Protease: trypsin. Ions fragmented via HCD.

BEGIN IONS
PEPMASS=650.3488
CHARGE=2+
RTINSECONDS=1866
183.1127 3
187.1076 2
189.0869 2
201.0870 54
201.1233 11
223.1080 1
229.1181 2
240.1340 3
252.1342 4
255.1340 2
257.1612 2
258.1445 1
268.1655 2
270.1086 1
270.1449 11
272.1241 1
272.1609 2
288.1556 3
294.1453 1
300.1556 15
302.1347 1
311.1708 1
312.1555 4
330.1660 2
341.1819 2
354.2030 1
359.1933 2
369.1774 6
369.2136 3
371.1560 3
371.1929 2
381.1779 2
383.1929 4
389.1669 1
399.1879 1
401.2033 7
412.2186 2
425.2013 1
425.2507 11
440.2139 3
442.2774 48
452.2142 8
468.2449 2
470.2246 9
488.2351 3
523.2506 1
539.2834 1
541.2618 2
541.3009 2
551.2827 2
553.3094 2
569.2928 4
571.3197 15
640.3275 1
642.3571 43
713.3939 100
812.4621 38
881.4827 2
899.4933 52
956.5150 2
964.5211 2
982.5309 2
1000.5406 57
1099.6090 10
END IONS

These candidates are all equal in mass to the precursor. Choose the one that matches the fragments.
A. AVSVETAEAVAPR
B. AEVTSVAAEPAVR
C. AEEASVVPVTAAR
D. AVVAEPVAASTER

The answer is B.

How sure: very strong
Interpreted peaks: 713.3939 y7 | 1000.5406 y10 | 201.0870 b2 | 899.4933 y9 | 442.2774 y4 | 642.3571 y6 | 812.4621 y8 | 571.3197 y5 | 300.1556 b3 | 201.1233 int. VT | 270.1449 int. VTS-H2O | 425.2507 y4-NH3 | 1099.6090 y11 | 470.2246 b5-H2O | 401.2033 b4 | 369.1774 int. AAEP | 569.2928 b6-H2O | 383.1929 b4-H2O | 312.1555 int. EVT-H2O | 288.1556 int. VTS | 183.1127 int. VT-H2O | 488.2351 b5 | 240.1340 int. SVA-H2O | 982.5309 y10-H2O | 229.1181 int. EV | 272.1609 a3 | 553.3094 y5-H2O | 359.1933 int. TSVA | 371.1929 int. VAAE | 257.1612 y2-NH3 | 189.0869 int. TS | 268.1655 int. PAV | 541.3009 y11-H2O^2 | 187.1076 int. SV | 881.4827 y9-H2O | 330.1660 int. EVT | 258.1445 int. SVA | 272.1241 int. AAE | 640.3275 b7-H2O